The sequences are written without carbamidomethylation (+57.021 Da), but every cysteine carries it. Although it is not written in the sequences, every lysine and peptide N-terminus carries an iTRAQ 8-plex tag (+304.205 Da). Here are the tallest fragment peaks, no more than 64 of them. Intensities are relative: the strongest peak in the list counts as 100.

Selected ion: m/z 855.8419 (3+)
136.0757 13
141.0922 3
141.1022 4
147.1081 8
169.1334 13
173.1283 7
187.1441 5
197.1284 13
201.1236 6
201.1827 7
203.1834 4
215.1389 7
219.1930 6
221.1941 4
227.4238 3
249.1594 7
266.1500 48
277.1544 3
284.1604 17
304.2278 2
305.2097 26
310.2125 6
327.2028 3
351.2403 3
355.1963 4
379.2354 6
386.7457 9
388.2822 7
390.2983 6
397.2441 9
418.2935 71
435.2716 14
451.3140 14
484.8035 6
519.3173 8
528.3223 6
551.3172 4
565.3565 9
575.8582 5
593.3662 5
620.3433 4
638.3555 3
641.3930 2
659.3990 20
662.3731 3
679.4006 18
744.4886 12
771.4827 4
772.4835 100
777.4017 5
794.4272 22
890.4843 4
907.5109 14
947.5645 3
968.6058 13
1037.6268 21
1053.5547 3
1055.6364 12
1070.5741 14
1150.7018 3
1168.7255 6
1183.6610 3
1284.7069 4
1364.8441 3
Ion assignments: y1 +K = 451.3140 | y2 +N = 565.3565 | y3 +N = 679.4006 | y4 +D = 794.4272 | y5 +L = 907.5109 | y6 +Y = 1070.5741 | y7 +L = 1183.6610 | y8 +T = 1284.7069 | b1 +L = 418.2935 | b4 +PSG = 659.3990 | b5 +L = 772.4835 | b7 +PV = 968.6058 | b8 +S = 1055.6364 | b9 +L = 1168.7255 | y3-NH3 = 662.3731 | y4-NH3 = 777.4017 | y5-NH3 = 890.4843 | y6-NH3 = 1053.5547 | b4-H2O = 641.3930 | b8-H2O = 1037.6268 | b9-H2O = 1150.7018 | b11-H2O = 1364.8441 | a1 = 390.2983 | a5 = 744.4886 | int. PV-CO = 169.1334 | int. SL-CO = 173.1283 | int. LT-CO = 187.1441 | int. PV = 197.1284 | int. SL = 201.1236 | int. LT = 215.1389 | int. LY-CO = 249.1594 | int. PVS-H2O = 266.1500 | int. LY = 277.1544 | int. PVS = 284.1604 | int. LPV = 310.2125 | int. PSGL = 355.1963 | int. LPVS = 397.2441 | int. PSGLPV = 551.3172 | imm. Y = 136.0757 | cleaved tag = 305.2097
Putative peptide: LPSGLPVSLLTLYLDNNK 99%
PTMs: only the fixed ones | Backbone bonds with an ion: 14 of 17

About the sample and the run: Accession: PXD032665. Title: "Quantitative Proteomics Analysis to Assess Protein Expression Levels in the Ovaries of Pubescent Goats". The biological source of the sample is Capra hircus. Sample details: strain: Anhui white goat; material: ovary; itraq mix: prepubertal and pubertal ovaries. Proteins were digested with trypsin. Note that the instrument was Q Exactive HF.